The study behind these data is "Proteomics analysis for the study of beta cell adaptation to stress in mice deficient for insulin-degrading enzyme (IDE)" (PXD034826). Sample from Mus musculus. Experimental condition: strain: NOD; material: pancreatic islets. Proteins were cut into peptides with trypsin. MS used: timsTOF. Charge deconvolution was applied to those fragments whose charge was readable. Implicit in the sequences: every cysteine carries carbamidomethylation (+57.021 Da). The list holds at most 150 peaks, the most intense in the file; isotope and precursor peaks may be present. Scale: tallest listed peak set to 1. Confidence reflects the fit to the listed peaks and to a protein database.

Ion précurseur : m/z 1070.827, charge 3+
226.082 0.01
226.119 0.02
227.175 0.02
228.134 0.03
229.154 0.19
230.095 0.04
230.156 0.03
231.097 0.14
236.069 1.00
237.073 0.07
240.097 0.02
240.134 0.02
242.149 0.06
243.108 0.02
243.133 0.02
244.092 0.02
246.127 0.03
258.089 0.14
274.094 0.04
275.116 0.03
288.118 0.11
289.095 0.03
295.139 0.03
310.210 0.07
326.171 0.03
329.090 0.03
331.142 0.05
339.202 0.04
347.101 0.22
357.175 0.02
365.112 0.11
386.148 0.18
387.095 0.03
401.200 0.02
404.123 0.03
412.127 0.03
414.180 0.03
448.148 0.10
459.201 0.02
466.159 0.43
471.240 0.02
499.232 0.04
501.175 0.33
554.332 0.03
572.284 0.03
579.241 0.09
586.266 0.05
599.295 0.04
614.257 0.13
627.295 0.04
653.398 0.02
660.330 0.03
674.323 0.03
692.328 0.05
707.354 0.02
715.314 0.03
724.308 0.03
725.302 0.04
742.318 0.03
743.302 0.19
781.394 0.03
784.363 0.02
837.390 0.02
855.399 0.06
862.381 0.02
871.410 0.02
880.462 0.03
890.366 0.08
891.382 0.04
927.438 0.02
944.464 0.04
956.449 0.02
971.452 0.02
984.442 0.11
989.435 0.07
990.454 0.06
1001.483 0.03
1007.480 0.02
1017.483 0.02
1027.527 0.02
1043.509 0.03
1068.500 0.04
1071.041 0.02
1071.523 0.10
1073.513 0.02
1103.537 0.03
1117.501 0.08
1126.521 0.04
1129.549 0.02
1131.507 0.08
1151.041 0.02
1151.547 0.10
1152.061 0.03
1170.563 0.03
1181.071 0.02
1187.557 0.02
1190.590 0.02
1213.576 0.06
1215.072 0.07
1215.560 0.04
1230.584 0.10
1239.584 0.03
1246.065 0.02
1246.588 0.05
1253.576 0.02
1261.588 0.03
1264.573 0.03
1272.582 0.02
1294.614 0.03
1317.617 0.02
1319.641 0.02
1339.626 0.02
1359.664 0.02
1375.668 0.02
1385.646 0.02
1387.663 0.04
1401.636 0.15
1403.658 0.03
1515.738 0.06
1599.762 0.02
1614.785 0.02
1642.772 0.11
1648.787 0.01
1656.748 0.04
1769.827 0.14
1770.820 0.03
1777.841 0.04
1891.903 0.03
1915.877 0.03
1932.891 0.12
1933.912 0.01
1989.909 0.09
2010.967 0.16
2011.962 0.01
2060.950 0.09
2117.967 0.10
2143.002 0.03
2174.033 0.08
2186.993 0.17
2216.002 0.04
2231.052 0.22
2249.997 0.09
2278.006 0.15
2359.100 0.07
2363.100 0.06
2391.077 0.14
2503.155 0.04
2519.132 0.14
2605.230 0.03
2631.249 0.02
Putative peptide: AGLPCQDLEFVQFHPTGIYGAGCLITEGC (very high, 99%)
Modified residues: only the fixed ones; Monoisotopic mass: 3209.4620 Da; Intensity explained: 55%; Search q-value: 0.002; Protein match: Succinate dehydrogenase [ubiquinone] flavoprotein subunit, mitochondrial (Sdha, Q8K2B3); Protein positions: 283-311; Protein's organism: Mus musculus; Peptide ends: one end was not made by the enzyme; Order not shown by the fragments: A1-L3, Q12-H14, P15-I18, G28-C29
Ions assigned:
- 227.175: int. LI
- 228.134: int. VQ
- 230.095: int. PC-CO
- 231.097: int. TE
- 236.069: y2
- 237.073: y2 iso1
- 242.149: b3
- 243.133: int. LE
- 244.092: int. QD
- 258.089: int. PC
- 288.118: int. TEG
- 289.095: int. CQ
- 331.142: int. GCL
- 339.202: b4
- 347.101: y3-H2O
- 357.175: int. QDL
- 365.112: y3
- 386.148: int. PCQ
- 401.200: int. ITEG
- 404.123: int. CQD
- 448.148: y4-H2O
- 466.159: y4
- 471.240: a5
- 499.232: b5
- 501.175: int. PCQD
- 579.241: y5
- 599.295: a6
- 614.257: int. PCQDL
- 627.295: b6
- 674.323: y6-H2O
- 692.328: y6
- 724.308: b7-H2O
- 742.318: b7
- 743.302: int. PCQDLE
- 837.390: b8-H2O
- 855.399: b8
- 956.449: a9
- 984.442: b9
- 1131.507: b10
- 1151.547: b21++
- 1230.584: b11
- 1642.772: b14
- 2010.967: b18
- 2011.962: b18 iso1
- 2174.033: b19
- 2231.052: b20
- 2359.100: b22
- 2519.132: b23